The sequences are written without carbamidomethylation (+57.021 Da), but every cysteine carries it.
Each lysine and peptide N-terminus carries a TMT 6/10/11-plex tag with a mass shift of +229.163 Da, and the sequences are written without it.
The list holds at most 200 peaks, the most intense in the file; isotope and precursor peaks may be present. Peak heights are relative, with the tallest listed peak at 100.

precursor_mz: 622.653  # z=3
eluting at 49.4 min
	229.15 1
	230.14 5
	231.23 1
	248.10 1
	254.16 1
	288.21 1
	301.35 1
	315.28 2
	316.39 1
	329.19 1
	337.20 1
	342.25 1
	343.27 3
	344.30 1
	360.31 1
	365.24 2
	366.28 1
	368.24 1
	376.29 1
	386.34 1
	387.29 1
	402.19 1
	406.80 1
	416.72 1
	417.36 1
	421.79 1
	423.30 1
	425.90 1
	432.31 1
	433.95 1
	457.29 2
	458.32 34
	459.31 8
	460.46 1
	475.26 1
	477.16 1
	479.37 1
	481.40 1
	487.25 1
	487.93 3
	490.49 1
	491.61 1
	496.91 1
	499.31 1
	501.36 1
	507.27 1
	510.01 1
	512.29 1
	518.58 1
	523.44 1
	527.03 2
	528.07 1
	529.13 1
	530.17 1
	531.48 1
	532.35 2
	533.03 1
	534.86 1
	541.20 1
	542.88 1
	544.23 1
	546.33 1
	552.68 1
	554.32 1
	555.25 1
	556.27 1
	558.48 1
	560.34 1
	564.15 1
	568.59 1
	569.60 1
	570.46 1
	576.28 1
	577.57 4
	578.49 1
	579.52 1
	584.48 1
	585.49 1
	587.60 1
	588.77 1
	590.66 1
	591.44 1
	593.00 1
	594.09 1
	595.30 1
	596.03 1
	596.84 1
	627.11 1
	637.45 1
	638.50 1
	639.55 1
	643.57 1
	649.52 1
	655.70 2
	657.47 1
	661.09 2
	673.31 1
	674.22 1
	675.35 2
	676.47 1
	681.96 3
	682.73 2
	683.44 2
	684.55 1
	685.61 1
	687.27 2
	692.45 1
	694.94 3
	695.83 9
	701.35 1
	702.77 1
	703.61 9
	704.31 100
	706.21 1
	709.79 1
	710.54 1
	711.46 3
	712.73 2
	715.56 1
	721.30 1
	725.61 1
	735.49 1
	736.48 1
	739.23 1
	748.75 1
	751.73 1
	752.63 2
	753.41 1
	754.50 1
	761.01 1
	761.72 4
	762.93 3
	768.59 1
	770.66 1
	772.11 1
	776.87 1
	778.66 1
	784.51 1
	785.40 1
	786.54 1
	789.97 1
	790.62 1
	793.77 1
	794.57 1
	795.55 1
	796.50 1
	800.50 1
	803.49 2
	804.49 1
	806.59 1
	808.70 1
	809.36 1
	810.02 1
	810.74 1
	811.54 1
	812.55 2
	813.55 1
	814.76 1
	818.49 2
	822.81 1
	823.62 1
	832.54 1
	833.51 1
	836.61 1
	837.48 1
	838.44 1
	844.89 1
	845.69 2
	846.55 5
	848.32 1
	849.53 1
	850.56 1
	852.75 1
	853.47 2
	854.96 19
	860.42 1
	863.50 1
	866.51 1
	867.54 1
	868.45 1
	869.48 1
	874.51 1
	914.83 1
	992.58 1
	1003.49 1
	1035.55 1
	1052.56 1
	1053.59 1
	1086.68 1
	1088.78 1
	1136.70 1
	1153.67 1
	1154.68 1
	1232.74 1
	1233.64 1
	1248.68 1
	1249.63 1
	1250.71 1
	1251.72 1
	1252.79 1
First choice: ASGGFITEAQEEEIR, 90%
Mods: only the fixed ones
Formula: C77[13C]4H129N20[15N]O29
Share of listed intensity explained: 4%
Cleavages seen: 3 of 14
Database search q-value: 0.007
Observed mass: 1864.937 Da
Residues whose order the peaks leave open: A1-G3, G4-E11, E12-I14
Interpreted peaks:
mz,ion
487.93,b8-H2O++
661.09,b11++
711.46,y12++
846.55,b14++

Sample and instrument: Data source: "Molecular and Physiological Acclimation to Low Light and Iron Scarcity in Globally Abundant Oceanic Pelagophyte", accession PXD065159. The sample originates from Pelagomonas calceolata. The sample: strain: CCMP1756; material: cells; medium: Aquil synthetic seawater; mixed conditions: iron replete, deplete and resupply at high and low light, day and night, plus pooled reference; fraction: 9. The protein sample was treated with trypsin for digestion. Precursors were fragmented using CID; instrument: LTQ Orbitrap Velos. Low-resolution MS/MS; allow 0.5 m/z on fragment masses.